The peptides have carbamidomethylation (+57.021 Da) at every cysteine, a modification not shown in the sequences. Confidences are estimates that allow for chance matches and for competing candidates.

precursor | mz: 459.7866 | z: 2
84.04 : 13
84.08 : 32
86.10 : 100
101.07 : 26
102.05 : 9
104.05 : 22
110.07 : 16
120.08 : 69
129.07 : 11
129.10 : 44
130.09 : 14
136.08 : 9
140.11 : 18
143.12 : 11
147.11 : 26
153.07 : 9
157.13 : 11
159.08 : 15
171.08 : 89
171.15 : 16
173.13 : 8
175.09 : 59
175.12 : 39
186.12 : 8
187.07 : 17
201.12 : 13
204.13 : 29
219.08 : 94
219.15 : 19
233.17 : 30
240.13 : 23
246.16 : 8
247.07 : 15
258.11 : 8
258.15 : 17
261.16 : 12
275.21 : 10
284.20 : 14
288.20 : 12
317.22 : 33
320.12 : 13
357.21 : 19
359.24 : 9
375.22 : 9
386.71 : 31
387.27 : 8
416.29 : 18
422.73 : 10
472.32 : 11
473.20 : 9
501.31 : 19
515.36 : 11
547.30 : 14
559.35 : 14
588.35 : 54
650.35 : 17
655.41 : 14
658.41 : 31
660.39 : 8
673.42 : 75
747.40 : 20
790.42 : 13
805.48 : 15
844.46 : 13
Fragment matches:
- immonium E-H2O, 84.04
- immonium K-NH3, 84.08
- immonium L/I, 86.10
- immonium E, 102.05
- immonium F, 120.08
- y(1)-H2O, 129.10
- y(1)-NH3, 130.09
- y(1), 147.11
- a(2), 233.17
- y(2)-H2O, 258.15
- b(2), 261.16
- y(3)-H2O, 357.21
- y(3), 375.22
- y(4), 559.35
- y(5), 658.41
- y(6), 805.48
Top hit: LFVK[+56.0262]VEK, likely, 75%
Neutral mass: 917.559 Da

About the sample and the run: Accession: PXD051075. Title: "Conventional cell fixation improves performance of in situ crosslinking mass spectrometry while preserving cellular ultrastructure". Organisms in this study: Escherichia coli and Homo sapiens. The sample: strain: A549; material: cells; treatment: no fixation; dose: 1 mM labeling reagent; time: 30 min labeling; medium: Ham's F-12K with 10% FBS. Digestion: trypsin. The spectra come from Orbitrap Eclipse, and fragmentation was by HCD.